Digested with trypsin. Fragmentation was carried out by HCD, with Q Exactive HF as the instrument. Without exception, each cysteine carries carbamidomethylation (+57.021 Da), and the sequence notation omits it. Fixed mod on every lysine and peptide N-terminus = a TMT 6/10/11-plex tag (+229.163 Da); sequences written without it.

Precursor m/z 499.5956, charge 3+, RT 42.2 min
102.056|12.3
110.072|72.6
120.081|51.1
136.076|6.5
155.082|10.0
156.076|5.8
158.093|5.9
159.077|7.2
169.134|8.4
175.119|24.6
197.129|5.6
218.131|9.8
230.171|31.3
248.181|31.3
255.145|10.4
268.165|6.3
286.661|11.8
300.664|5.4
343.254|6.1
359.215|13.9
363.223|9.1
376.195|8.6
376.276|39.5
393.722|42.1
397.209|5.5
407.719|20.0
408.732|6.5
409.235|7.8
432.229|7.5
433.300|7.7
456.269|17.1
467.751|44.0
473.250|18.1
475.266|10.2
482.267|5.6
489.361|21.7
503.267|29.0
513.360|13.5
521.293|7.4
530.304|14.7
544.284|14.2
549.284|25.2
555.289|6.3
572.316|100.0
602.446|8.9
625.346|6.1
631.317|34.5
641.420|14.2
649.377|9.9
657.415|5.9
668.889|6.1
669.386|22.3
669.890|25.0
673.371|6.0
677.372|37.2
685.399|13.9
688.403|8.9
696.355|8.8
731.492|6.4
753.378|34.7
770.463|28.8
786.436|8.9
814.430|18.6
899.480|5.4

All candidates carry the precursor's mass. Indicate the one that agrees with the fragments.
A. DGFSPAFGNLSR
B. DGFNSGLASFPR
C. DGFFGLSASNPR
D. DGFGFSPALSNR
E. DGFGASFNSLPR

Option: C; peptide: DGFFGLSASNPR. Number of matched b and y ions: 2 for A, 2 for B, 7 for C, 4 for D and 2 for E.

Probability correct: 99%
Annotated peaks:
ion	m/z
imm. F	120.081
y1-NH3	158.093
y1	175.119
tag ion	230.171
y2-NH3	255.145
y4	473.250
a3	521.293
y5	544.284
b3	549.284
y6	631.317
b4	696.355
b5	753.378